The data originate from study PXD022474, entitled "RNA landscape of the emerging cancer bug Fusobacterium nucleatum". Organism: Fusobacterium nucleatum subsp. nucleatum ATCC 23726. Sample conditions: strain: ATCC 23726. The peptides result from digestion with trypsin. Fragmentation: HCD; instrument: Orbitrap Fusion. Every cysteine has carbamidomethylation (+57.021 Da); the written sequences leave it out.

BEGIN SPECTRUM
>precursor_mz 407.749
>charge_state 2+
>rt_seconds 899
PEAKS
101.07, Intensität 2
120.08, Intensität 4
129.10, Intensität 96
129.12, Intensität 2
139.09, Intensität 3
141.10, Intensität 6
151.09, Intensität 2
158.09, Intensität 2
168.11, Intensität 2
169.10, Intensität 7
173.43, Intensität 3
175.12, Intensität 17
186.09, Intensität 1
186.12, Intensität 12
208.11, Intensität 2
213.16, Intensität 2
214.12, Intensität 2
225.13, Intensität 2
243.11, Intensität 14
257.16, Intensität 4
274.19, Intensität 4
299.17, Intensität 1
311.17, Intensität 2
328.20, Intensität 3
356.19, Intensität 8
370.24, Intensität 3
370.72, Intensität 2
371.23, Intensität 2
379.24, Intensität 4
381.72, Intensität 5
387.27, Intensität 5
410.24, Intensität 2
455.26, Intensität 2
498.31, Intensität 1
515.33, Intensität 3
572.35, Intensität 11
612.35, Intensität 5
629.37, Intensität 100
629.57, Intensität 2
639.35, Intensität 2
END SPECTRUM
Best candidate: GKGGQLVR - firm
PTMs: none
Chemical formula: C34H63N13O10
Monoisotopic mass: 813.4821 Da
Intensity explained: 61%
Backbone bonds with an ion: 7 of 7
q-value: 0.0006
From protein: Large ribosomal subunit protein uL2 (rplB, Q8RIF8)
Interpreted peaks:
imm(Q): 101.07
y1-NH3: 158.09
b2-H2O: 168.11
b2-NH3: 169.10
y1: 175.12
internal GQ: 186.09
b2: 186.12
internal LV: 213.16
b3-H2O: 225.13
internal GGQ: 243.11
y2-NH3: 257.16
y2: 274.19
internal GQL: 299.17
internal GGQL: 356.19
y3-NH3: 370.24
y7-NH3++: 370.72
y7++: 379.24
y3: 387.27
y4-NH3: 498.31
y4: 515.33
y5: 572.35
y6-NH3: 612.35
y6: 629.37